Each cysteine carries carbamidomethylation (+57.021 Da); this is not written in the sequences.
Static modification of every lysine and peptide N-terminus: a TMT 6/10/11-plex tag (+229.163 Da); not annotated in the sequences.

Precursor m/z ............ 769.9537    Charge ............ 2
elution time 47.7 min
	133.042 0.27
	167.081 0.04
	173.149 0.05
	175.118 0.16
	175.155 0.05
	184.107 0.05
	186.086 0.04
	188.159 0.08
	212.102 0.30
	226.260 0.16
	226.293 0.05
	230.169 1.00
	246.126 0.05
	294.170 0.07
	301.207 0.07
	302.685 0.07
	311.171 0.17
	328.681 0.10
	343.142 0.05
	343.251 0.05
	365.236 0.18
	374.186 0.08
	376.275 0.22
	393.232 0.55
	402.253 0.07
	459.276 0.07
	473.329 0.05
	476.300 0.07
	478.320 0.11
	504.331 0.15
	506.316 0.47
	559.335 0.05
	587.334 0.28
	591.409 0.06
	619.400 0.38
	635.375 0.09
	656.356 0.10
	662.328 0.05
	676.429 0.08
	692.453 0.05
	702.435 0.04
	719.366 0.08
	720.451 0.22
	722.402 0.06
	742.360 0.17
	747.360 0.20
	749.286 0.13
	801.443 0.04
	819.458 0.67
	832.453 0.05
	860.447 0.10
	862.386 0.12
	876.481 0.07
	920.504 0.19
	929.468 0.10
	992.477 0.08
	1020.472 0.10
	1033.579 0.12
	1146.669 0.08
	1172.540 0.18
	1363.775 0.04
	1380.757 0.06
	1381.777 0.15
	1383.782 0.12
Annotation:
y1 +K	376.275
y2 +Q	504.331
y3 +M	635.375
y4 +S	722.402
y5 +P	819.458
y6 +T	920.504
y7 +L	1033.579
y8 +L	1146.669
b1 +Y	393.232
b2 +L	506.316
b3 +L	619.400
b4 +T	720.451
y5-H2O	801.443
b4-H2O	702.435
a1	365.236
a2	478.320
a3	591.409
a4	692.453
tag ion	230.169
Candidate: YLLTPSMQK
How sure: high
Molecular formula: C65[13C]8H121N13[15N]2O18S
Calculated monoisotopic mass: 1537.8944 Da
Matched intensity: 51%
Source protein: Proteasome assembly chaperone 2 (PSMG2, Q969U7)
Protein positions: 141-149
Observed mass: 1537.893 Da
Residues whose order the peaks leave open: none

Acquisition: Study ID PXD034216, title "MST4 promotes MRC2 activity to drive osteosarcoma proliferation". Sample species: Homo sapiens. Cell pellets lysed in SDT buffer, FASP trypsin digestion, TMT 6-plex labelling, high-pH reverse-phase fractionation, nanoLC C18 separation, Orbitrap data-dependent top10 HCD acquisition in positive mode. Recorded for this sample: strain: SaOS-2; material: osteosarcoma cells; tmt mix: MST4 overexpression and empty vector control, three replicates each. Digestion of the proteins employed trypsin. The fragmentation method was HCD, and the measurements were made on Orbitrap Fusion.